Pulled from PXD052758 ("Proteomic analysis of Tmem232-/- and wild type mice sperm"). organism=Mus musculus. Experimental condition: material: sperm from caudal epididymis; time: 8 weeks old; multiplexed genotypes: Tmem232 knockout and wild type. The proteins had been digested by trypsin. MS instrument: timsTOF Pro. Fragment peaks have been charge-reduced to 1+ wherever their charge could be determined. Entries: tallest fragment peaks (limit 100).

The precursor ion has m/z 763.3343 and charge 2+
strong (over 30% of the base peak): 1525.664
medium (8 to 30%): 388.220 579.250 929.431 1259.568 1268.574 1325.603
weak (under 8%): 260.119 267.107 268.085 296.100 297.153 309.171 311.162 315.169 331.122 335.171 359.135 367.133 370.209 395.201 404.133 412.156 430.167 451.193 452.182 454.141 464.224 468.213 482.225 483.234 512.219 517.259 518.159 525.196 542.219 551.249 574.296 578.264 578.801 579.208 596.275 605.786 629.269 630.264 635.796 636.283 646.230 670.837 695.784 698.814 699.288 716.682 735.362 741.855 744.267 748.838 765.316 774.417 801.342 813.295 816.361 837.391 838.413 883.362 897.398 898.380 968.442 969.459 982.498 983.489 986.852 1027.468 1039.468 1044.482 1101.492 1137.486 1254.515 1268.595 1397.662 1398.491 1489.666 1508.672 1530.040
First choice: HEYQANGPEDLN[Ammonia-loss]R - 20%; else HEYQAN[Ammonia-loss]GPEDLNR - 20%; else something unlisted - 60%
The peaks do not settle the modification site.
Precursor neutral mass: 1524.654 Da
Annotated peaks, taking the likeliest candidate:
267.107,b2+
412.156,b3-H2O+
430.167,b3+
629.269,b5+
897.398,b8+
968.442,y9+
1254.515,b11+
1259.568,y11+
1525.664,precursor+